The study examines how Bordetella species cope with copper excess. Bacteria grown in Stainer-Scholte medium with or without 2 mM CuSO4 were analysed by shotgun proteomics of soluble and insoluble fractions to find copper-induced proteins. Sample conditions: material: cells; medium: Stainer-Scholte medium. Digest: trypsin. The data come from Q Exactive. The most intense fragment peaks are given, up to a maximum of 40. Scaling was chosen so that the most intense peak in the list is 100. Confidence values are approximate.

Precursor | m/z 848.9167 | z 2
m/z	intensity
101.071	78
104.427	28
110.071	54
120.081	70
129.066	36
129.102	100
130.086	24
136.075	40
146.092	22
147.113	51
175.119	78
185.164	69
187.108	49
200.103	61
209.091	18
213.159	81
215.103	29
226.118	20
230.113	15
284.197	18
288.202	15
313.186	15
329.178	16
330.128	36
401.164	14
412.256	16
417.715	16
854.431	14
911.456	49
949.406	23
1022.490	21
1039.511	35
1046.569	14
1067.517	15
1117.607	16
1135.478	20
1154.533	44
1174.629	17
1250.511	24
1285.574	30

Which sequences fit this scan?
VLAQMDQGGSTSYALR (very strong)

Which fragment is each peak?
101.071	Imm-Q
136.075	Imm-Y
175.119	y1
185.164	a2
213.159	b2
284.197	b3
288.202	y2
313.186	int. LAQ
412.256	b4
854.431	y8
911.456	y9
1022.490	y10-NH3
1039.511	y10
1154.533	y11
1285.574	y12

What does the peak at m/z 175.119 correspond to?
Ion y1 is the peak at m/z 175.119: the last residue (R), charge 1+.

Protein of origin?
Bifunctional purine biosynthesis protein PurH (purH, A0ABR4RB19), residues 158 to 173.

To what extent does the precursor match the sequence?
Referenced to the computed m/z of 848.9198, the error is -3.6 ppm.

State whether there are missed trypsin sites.
The peptide contains none.